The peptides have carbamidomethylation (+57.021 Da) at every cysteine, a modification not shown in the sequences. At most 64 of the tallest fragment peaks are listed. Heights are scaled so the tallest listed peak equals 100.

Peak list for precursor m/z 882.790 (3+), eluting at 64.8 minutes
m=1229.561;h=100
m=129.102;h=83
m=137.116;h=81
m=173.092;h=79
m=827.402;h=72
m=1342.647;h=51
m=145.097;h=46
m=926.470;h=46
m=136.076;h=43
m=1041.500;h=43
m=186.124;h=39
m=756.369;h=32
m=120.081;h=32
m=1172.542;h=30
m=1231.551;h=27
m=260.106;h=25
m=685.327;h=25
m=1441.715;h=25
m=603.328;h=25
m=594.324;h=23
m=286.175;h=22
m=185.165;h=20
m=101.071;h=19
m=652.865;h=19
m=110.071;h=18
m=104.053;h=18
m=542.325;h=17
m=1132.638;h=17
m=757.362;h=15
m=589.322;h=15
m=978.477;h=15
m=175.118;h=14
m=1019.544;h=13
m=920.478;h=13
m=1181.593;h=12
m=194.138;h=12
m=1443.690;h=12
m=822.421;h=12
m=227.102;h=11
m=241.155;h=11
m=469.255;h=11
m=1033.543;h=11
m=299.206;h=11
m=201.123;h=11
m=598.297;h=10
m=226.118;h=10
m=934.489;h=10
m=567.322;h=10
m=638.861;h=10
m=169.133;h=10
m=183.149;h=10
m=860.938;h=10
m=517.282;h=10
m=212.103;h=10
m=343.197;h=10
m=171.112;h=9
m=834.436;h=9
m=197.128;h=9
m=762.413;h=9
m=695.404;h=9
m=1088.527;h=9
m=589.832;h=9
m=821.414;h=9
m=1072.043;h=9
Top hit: TAIGKAGYTDKVVIGMDVAASEFFR (0.99)
Elemental formula: C119H188N30O36S
Measured neutral mass: 2645.348 Da
Annotated peaks: 104.053 (Imm-M); 120.081 (Imm-F); 136.076 (Imm-Y); 145.097 (a2); 171.112 (int IG); 173.092 (b2); 175.118 (y1); 186.124 (int GK); 286.175 (b3); 299.206 (int IGK); 343.197 (b4); 469.255 (y3); 542.325 (b6); 594.324 (b12-H2O²⁺); 598.297 (y4); 603.328 (b12²⁺); 652.865 (b13²⁺); 685.327 (y5); 756.369 (y6); 762.413 (b8); 827.402 (y7); 860.938 (b17²⁺); 926.470 (y8); 978.477 (b10); 1041.500 (y9); 1088.527 (y20²⁺); 1172.542 (y10); 1229.561 (y11); 1342.647 (y12); 1441.715 (y13)

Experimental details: The sample was sourced from Homo sapiens. Recorded for this sample: material: cell lysate; method: SILAC, Q Exactive; silac pair: MCF-10A vs MCF-7. The protein sample was treated with trypsin for digestion. Fragmentation was done with HCD.